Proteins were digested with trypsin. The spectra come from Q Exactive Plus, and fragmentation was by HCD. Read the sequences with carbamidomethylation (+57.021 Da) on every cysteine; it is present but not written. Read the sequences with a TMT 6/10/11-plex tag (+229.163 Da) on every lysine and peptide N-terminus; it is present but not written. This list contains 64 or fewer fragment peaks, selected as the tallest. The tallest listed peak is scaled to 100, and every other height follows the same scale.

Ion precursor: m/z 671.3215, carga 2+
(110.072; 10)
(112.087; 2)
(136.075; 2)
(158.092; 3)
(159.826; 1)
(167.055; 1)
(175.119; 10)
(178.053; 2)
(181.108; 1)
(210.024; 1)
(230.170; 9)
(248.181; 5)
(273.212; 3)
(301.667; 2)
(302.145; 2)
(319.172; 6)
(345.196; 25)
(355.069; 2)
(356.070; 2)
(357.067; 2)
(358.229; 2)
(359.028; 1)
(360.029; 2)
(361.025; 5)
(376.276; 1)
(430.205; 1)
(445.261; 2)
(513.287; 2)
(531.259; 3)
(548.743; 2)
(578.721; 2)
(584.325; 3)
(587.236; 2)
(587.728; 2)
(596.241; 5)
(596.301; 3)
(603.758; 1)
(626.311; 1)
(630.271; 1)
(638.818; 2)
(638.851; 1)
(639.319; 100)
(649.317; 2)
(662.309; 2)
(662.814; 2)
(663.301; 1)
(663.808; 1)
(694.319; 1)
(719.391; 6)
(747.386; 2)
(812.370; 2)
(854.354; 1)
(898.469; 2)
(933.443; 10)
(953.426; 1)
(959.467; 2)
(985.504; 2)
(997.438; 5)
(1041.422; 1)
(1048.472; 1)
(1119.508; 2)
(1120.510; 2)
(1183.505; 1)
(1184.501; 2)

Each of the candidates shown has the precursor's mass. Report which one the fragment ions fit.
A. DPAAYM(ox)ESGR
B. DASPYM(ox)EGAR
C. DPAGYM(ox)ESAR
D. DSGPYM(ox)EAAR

Candidate A, DPAAYM(ox)ESGR.

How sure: 0.99
Ion assignments: 112.087: immonium R-NH3 | 136.075: immonium Y | 158.092: y1-NH3 | 175.119: y1 | 230.170: whole tag | 302.145: y3-NH3 | 319.172: y3 | 345.196: b1 | 430.205: y4-H2O | 513.287: b3 | 584.325: b4 | 639.319: p-CH4SO++ | 662.309: p-H2O++ | 662.814: p-H2O++ 13C | 694.319: y6-CH4SO | 719.391: a5 | 747.386: b5 | 933.443: y9-CH4SO | 959.467: b7-CH4SO | 997.438: y9